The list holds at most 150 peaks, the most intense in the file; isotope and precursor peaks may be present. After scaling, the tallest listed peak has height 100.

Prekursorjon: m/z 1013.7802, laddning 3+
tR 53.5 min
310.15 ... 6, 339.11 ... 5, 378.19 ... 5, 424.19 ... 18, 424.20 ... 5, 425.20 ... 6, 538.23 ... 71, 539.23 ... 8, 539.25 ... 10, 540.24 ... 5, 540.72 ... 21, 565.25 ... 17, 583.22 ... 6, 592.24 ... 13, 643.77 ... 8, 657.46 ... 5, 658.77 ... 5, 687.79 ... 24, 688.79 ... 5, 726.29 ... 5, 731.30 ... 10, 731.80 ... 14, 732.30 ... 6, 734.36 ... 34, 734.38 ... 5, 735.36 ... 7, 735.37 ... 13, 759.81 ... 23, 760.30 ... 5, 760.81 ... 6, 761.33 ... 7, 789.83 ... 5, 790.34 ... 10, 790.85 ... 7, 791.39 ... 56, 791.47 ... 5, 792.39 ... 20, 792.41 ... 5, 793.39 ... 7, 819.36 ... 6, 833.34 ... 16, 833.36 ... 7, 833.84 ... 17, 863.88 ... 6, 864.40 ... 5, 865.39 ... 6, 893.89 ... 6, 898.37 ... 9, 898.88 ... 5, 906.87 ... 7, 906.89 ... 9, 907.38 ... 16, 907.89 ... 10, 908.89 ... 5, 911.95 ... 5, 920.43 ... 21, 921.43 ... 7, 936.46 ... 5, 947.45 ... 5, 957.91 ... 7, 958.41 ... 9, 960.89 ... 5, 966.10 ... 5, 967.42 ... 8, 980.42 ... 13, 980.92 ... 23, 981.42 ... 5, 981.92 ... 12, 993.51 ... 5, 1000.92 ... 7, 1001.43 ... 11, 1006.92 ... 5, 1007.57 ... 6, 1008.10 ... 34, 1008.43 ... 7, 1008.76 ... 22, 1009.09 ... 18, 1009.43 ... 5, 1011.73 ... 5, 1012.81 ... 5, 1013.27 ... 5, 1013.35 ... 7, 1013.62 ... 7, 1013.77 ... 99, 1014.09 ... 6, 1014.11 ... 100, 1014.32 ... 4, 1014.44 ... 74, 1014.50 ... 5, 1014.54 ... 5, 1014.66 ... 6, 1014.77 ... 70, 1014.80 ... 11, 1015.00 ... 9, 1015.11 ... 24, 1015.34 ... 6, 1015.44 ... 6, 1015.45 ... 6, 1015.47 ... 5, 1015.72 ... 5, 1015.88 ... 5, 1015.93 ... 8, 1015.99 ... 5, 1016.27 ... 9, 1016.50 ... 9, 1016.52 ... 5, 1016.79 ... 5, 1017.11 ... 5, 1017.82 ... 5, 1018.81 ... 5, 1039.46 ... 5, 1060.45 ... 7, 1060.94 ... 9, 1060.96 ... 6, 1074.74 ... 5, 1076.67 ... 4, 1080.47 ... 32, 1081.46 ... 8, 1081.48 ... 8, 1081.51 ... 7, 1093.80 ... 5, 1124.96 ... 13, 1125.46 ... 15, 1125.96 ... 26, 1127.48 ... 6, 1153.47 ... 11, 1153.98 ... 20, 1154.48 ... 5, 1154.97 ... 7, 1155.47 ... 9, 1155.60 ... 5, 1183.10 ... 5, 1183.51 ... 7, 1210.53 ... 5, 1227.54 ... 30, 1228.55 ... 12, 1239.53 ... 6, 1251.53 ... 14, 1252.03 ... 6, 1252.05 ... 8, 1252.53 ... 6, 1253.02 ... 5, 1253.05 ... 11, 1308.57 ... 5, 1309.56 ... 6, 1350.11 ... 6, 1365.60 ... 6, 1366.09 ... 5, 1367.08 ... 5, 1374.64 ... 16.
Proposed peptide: EAGHAVC(cam)GGSISGMFGFFFC(cam)EGPVNNYK (0.99)
Modified residues: carbamidomethylation on C7 and carbamidomethylation on C20
Chemical formula: C135H191N35O40S3
Calculated mass: 3038.3150 Da
Mass error: +1.2 ppm
Bond coverage: 16 of 27
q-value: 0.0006
Precursor neutral mass: 3038.319 Da
Order not fixed by the main ion series: E1-V6, C7-I11, P23-V24, Y27-K28
Annotated peaks: [(310.15, "y2"), (424.19, "y3"), (538.23, "y4"), (734.36, "y6"), (791.39, "y7"), (920.43, "y8"), (1080.47, "y9"), (540.72, "y9(2+)"), (1227.54, "y10"), (1374.64, "y11"), (687.79, "y11(2+)"), (761.33, "y12(2+)"), (789.83, "y13(2+)"), (863.88, "y14(2+)"), (957.91, "y16(2+)"), (1001.43, "y17(2+)"), (565.25, "b6"), (1039.46, "b11"), (1183.51, "b13"), (592.24, "b13(2+)"), (731.80, "b15(2+)"), (759.81, "b16(2+)"), (833.84, "b17(2+)"), (907.38, "b18(2+)"), (980.92, "b19(2+)"), (1060.94, "b20(2+)"), (1125.46, "b21(2+)"), (1153.47, "b22(2+)"), (1251.53, "b24(2+)"), (1308.57, "b25(2+)"), (1365.60, "b26(2+)"), (1210.53, "y10-17"), (1155.47, "a13"), (1008.10, "p-18(3+)"), (539.23, "y4 isotope"), (921.43, "y8 isotope"), (1081.46, "y9 isotope"), (1228.55, "y10 isotope")]

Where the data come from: The sample analysed here came from Euglena gracilis. The sample: strain: NIES-48; material: cells; treatment: anaerobic (sealed, dark, no shaking, 2 days); medium: nitrogen-free modified Cramer-Myers medium pH 3.5; extract: K-epsilon-GG ubiquitin remnant peptide enrichment; method: timsTOF HT, 60 min gradient, DDA. Digested with trypsin. Low-resolution MS/MS; allow 0.5 m/z on fragment masses.